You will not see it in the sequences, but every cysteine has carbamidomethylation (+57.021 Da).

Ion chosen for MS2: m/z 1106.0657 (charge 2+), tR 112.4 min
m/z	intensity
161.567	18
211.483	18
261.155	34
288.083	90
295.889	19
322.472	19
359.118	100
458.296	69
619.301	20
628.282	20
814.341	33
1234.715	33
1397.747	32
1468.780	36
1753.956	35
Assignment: DGDAVDGIAYVIESYGLIVNK (confidence 90%)
PTMs: none
Monoisotopic mass: 2210.1107 Da
Bond coverage: 7 of 20
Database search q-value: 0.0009
Observed mass: 2210.117 Da
Interpreted peaks: y2 = 261.155; b3 = 288.083; b4 = 359.118; y11 = 1234.715; y12 = 1397.747; y13 = 1468.780; y16 = 1753.956

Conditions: Conditions of this sample: organism: human gut metagenome; material: feces; clinical group: healthy; extract: protein fraction from sequential DNA/RNA/protein extraction, in-gel tryptic digest. The proteins were cleaved with trypsin. Instrument for these spectra: Q Exactive HF.